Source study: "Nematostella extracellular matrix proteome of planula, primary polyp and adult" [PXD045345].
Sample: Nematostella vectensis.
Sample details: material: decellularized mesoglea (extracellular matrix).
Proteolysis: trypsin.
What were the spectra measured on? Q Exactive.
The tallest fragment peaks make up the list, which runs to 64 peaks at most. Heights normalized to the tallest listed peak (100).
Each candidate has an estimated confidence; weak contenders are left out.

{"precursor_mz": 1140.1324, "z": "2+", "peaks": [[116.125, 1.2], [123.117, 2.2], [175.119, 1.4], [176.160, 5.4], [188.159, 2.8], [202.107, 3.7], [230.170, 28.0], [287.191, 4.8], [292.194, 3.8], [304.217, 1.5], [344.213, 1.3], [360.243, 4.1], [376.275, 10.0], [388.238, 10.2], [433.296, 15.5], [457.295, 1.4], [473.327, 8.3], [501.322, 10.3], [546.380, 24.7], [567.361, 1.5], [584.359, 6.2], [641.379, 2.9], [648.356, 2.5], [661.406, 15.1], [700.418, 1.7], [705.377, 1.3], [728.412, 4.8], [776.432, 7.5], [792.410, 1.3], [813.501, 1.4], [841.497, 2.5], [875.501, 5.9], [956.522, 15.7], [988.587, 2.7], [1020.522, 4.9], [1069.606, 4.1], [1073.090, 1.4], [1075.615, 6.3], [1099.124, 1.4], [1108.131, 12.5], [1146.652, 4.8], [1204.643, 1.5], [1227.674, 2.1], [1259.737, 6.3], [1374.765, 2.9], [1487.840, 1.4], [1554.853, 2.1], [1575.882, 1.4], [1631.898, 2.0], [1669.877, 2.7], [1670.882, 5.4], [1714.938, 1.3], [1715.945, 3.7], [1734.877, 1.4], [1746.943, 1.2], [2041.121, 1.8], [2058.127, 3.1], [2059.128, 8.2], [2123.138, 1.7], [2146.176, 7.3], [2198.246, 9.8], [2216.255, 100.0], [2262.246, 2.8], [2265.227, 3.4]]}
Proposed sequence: (+229.16)-GTLM(+15.99)GSLDLASLVDDLGK(+229.16)
Confidence: high, 99%
PTMs: a TMT 6/10/11-plex tag on the N-terminus, oxidation on M4 and a TMT 6/10/11-plex tag on K18
Calculated mass: 2278.2496 Da
Error: +0.3 ppm
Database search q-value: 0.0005
Protein's organism: Nematostella vectensis
Observed mass: 2278.250 Da
Order taken from the database: none
Peaks accounted for:
230.170 intact tag
287.191 b(1)
360.243 a(2)
376.275 y(1)
388.238 b(2)
433.296 y(2)
473.327 a(3)
501.322 b(3)
546.380 y(3)
584.359 b(4)-CH4SO
641.379 b(5)-CH4SO
648.356 b(4)
661.406 y(4)
705.377 b(5)
728.412 b(6)-CH4SO
776.432 y(5)
792.410 b(6)
841.497 b(7)-CH4SO
875.501 y(6)
956.522 b(8)-CH4SO
988.587 y(7)
1020.522 b(8)
1069.606 b(9)-CH4SO
1075.615 y(8)
1108.131 p-CH4SO++
1146.652 y(9)
1204.643 b(10)
1227.674 b(11)-CH4SO
1259.737 y(10)
1374.765 y(11)
1487.840 y(12)
1554.853 b(14)-CH4SO
1631.898 y(14)
1669.877 b(15)-CH4SO
1714.938 y(15)-CH4SO